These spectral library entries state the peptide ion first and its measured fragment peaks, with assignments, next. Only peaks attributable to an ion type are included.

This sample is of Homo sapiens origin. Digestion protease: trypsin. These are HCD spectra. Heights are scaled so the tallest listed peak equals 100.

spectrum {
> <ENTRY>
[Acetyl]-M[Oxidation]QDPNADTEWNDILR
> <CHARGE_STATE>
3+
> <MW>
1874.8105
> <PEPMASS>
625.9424
186.087; 4.4 <internal NA>
187.071; 2.5 <internal AD>
190.053; 100.0 <b1+>
203.102; 2.6 <internal TE-CO>
212.102; 25.0 <internal PN>
213.086; 5.8 <internal DP>
216.097; 5.1 <internal QD-CO>
231.097; 5.2 <internal TE>
244.092; 30.2 <internal QD>
283.140; 13.2 <internal PNA>
288.202; 16.3 <y2+>
318.111; 2.4 <b2+>
327.129; 4.5 <internal DPN>
343.159; 2.2 <internal NDI>
369.139; 10.0 <b3-CH4SO+>
398.166; 35.6 <internal DPNA>
400.208; 12.9 <y6-NH3++>
401.287; 24.7 <y3+>
408.722; 5.4 <y6++>
433.139; 12.5 <b3+>
499.215; 6.9 <internal PNADT>
516.313; 26.0 <y4+>
530.192; 2.3 <b4+>
613.333; 6.1 <y5-NH3+>
628.259; 6.8 <internal PNADTE>
630.355; 63.7 <y5+>
651.270; 2.7 <b6-CH4SO+>
713.340; 10.3 <y12-H2O++>
713.837; 10.4 <y12-NH3++>
715.265; 10.1 <b6+>
722.346; 14.7 <y12++>
799.414; 6.8 <y6-NH3+>
816.434; 97.9 <y6+>
834.886; 4.4 <y14-H2O++>
835.382; 5.5 <y14-NH3++>
927.468; 6.8 <y7-H2O+>
945.476; 33.9 <y7+>
1046.524; 27.9 <y8+>
1143.541; 8.1 <y9-H2O+>
1161.554; 17.4 <y9+>
1214.573; 4.4 <y10-H2O+>
1232.580; 12.2 <y10+>
1346.641; 6.0 <y11+>
1443.684; 8.4 <y12+>
}
ID confidence: secure, 99%

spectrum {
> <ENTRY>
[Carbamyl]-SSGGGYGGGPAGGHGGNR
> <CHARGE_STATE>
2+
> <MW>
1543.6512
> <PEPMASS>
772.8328
275.097; 3.7 <b3+>
332.119; 9.4 <b4+>
389.141; 35.1 <b5+>
403.204; 38.0 <y4+>
411.700; 7.4 <y9++>
440.213; 6.8 <y10++>
468.722; 9.9 <y11++>
497.233; 30.5 <y12++>
524.208; 6.2 <a6+>
540.263; 16.7 <y5+>
552.203; 8.4 <b6+>
578.764; 24.6 <y13++>
597.283; 20.2 <y6+>
607.275; 21.5 <y14++>
609.227; 3.9 <b7+>
635.786; 19.3 <y15++>
654.305; 42.1 <y7+>
655.783; 3.0 <y16-NH3++>
664.296; 29.0 <y16++>
666.245; 2.5 <b8+>
698.806; 9.7 <y17-H2O++>
705.253; 3.0 <b9-H2O+>
707.812; 63.7 <y17++>
723.266; 3.9 <b9+>
725.341; 6.0 <y8+>
763.824; 26.3 <precursor-H2O++>
764.318; 57.4 <precursor-NH3++>
822.394; 45.6 <y9+>
862.385; 2.2 <y10-NH3+>
879.416; 32.3 <y10+>
919.415; 2.1 <y11-NH3+>
936.437; 40.9 <y11+>
976.426; 3.9 <y12-NH3+>
993.458; 100.0 <y12+>
1142.457; 8.1 <b14+>
1156.519; 17.3 <y13+>
1199.485; 3.8 <b15+>
1213.542; 9.9 <y14+>
1270.558; 6.4 <y15+>
1327.583; 5.1 <y16+>
}
ID confidence: secure, 99%